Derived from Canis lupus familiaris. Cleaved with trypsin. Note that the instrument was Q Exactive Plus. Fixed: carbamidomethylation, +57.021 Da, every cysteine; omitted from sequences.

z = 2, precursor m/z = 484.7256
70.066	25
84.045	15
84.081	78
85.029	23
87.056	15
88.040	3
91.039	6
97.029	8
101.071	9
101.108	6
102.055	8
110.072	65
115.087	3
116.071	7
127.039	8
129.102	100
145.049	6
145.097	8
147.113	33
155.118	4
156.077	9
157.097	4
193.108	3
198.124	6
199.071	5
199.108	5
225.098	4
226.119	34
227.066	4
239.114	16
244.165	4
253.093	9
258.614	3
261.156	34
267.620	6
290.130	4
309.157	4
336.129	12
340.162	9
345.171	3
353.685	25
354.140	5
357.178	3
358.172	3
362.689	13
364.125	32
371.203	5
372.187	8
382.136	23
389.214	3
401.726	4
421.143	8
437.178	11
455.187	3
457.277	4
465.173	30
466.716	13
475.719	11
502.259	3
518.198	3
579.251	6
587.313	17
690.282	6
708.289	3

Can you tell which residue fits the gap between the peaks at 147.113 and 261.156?
With a residue mass of 114.043, asparagine (N) matches the gap of 114.043.

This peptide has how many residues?
Its length is 8 residues.

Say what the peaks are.
y1 +K (147.113), y2 +N (261.156), y3 +Q (389.214), y5 +TP (587.313), y6^2+ +H (362.689), b3 +EDH (382.136), b6 +TPQ (708.289), y1-H2O (129.102), y3-H2O (371.203), y3-NH3 (372.187), y6-H2O^2+ (353.685), b2-H2O (227.066), b3-H2O (364.125), b4-H2O (465.173), b6-H2O (690.282), a1 (102.055), a3 (354.140), precursor-H2O^2+ (475.719), int. PQ-CO (198.124), int. TP (199.108), int. DH-CO (225.098), int. PQ (226.119), int. HT (239.114), int. DH (253.093), int. PQN (340.162), imm. P (70.066), imm. E-H2O (84.045), imm. K-NH3 (84.081), imm. N (87.056), imm. D (88.040), imm. Q (101.071), imm. K (101.108), imm. H (110.072)

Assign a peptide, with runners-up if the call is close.
1) EDHTPQNK	98%

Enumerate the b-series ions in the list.
b3 and b6.